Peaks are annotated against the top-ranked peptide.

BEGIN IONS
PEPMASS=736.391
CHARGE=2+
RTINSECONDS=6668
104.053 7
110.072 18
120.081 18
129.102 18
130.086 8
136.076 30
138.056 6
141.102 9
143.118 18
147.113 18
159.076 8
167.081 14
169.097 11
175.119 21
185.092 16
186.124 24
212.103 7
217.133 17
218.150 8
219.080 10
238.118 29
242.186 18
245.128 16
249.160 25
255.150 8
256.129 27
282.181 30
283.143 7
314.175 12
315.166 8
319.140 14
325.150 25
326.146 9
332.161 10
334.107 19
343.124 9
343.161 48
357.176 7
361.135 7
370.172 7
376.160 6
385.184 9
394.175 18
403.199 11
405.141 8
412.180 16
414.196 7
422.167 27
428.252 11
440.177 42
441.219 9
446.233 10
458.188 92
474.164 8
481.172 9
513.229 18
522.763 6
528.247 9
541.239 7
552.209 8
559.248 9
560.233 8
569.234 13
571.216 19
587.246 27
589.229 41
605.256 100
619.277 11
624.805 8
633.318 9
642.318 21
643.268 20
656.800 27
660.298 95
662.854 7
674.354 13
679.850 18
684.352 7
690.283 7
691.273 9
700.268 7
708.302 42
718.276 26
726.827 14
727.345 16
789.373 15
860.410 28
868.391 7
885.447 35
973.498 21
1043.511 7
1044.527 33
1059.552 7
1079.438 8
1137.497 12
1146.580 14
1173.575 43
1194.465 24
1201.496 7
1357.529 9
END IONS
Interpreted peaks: 175.119 [y1+], 446.233 [y4+], 674.354 [y6+], 789.373 [y7+], 860.410 [y8+], 973.498 [y9+], 1044.527 [y10+], 522.763 [y10++], 1173.575 [y11+], 679.850 [y12++], 428.252 [b3+], 282.181 [b2-NH3+]
Call: LK(cam)EALADLDEAAR (confidence 35%)

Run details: Sample details: organism: Synechococcus; treatment: cyanophage infection. The proteins had been digested by trypsin. MS/MS on Q Exactive, fragmentation by HCD.